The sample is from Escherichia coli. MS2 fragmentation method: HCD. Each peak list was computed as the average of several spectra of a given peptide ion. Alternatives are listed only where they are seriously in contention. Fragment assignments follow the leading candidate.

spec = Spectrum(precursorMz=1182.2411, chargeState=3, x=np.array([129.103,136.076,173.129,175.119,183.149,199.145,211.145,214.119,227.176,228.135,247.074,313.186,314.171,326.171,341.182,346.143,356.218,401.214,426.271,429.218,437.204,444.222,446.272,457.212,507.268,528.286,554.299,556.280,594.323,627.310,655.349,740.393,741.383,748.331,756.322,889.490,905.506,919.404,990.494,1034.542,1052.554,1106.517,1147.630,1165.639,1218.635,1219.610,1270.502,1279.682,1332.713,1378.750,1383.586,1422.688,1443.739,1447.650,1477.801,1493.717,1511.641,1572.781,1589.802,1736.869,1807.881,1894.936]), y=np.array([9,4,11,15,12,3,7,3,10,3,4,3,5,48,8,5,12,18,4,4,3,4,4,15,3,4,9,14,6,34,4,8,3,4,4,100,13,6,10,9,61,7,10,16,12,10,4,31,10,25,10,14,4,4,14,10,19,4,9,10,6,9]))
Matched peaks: y1 (175.12); y4 (446.27); y8 (889.49); y9 (1052.55); y10 (1165.64); b11 (1270.50); b12 (1383.59); b13 (1511.64); b13^2 (756.32); y9-18 (1034.54); y10-18 (1147.63); b13-64 (1447.65); internal VVN[Deamidated] (314.17); internal PID (326.17); internal DMV (346.14); internal PFAQ (444.22); internal PIDM (457.21); internal HQIQ (507.27); internal PIDMV (556.28); internal PIDMVV (655.35); Imm-Y (136.08)
Top hit: GQDDAIM[Oxidation]EEHQIQPIDMVVVN[Deamidated]LYPFAQTVAR
How sure: low
Competing matches: GQDDAIM[Oxidation]EEHQIQ[Deamidated]PIDMVVVNLYPFAQTVAR [low]
From protein: Bifunctional purine biosynthesis protein PurH (purH, P15639)